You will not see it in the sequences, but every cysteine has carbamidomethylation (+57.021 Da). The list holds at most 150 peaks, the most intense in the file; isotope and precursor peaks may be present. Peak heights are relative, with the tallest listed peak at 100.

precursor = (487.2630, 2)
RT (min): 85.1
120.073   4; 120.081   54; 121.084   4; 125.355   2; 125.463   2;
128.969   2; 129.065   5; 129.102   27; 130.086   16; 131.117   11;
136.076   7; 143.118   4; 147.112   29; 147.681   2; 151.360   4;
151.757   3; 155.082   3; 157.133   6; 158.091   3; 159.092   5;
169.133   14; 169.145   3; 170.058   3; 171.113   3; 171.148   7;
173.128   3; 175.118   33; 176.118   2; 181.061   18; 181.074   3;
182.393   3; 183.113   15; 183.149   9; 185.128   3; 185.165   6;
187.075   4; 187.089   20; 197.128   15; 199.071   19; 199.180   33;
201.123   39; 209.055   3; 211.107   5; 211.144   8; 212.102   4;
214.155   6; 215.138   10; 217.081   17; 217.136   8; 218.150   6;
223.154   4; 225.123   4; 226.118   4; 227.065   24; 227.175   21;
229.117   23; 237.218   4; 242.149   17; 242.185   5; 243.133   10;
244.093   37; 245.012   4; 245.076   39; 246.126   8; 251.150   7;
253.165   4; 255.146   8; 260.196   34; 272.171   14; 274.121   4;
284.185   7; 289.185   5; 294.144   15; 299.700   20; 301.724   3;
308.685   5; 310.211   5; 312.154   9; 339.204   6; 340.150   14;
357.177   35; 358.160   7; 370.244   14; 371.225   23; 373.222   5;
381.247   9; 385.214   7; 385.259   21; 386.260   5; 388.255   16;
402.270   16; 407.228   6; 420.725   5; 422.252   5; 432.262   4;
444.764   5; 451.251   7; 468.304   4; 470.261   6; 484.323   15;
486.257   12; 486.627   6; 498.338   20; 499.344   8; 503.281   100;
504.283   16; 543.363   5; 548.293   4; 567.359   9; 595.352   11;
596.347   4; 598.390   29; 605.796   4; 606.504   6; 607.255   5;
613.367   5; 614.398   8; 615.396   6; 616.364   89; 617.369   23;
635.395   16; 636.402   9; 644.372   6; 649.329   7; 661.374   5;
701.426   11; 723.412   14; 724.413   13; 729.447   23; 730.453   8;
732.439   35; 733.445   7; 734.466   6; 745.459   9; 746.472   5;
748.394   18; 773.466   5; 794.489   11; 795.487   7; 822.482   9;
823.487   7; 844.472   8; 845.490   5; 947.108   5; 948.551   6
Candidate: EDLLDQLK (99%)
Mods: none | Cleavages seen: 7 of 7 | Observed mass: 972.511 Da | Order taken from the database: none
Peak assignments: 503.28 = y(4), 616.36 = y(5), 245.08 = b(2), 357.18 = int(LDQ), 260.20 = y(2), 147.11 = y(1), 129.10 = y(1)-H2O, 227.07 = b(2)-H2O, 371.23 = y(3)-NH3, 729.45 = y(6), 617.37 = y(5) M+1, 217.08 = a(2), 504.28 = y(4) M+1, 388.26 = y(3), 130.09 = y(1)-NH3, 340.15 = b(3)-H2O, 370.24 = y(3)-H2O, 730.45 = y(6) M+1, 844.47 = y(7), 358.16 = b(3), 470.26 = int(LLDQ), 308.69 = y(5)^2+, 242.19 = y(2)-H2O

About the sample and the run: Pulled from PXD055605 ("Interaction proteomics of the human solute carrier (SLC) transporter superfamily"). Sample from Homo sapiens. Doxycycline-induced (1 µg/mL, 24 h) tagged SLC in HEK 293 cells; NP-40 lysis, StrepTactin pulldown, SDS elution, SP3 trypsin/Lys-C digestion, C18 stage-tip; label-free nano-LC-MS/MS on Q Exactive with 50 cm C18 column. The proteins had been digested by trypsin. Fragmentation: HCD; instrument: Q Exactive.